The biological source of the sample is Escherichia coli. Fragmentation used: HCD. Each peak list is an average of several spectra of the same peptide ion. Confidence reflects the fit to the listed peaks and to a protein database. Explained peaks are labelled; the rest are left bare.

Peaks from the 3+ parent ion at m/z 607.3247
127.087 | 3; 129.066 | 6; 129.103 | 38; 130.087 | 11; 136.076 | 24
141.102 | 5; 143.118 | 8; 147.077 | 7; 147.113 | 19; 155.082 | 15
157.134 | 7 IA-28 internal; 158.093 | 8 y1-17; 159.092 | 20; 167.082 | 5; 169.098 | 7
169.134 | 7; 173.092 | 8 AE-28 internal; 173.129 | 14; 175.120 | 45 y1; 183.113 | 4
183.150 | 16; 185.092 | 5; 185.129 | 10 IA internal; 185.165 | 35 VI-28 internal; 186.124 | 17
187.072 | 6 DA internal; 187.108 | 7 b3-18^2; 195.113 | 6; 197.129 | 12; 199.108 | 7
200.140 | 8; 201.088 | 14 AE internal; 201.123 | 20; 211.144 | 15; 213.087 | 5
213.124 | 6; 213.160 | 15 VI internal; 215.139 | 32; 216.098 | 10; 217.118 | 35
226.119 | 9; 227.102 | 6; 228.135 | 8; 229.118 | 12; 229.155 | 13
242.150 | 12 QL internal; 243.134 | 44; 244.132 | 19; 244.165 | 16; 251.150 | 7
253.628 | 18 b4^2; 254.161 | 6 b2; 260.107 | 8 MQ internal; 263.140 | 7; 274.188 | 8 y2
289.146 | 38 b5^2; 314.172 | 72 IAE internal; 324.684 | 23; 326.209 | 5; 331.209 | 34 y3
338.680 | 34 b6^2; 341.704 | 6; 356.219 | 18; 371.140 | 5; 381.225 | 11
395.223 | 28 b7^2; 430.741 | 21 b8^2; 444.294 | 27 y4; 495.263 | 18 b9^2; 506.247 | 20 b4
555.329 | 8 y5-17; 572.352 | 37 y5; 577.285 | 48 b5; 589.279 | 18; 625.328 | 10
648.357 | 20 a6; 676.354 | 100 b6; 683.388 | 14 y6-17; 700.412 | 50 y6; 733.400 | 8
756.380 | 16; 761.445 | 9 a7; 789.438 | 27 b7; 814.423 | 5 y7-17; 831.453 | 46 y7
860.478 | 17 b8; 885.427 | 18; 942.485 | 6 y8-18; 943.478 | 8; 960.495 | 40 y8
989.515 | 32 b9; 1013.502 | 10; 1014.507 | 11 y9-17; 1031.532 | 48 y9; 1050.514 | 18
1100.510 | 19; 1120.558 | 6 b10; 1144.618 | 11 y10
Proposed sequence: PRHDAVIAEMQQLGVR
Assignment confidence: 0.99
PTMs: none | Molecular formula: C77H130N26O23S | Protein's organism: Escherichia coli | Order not shown by the fragments: P1-R2, H3-D4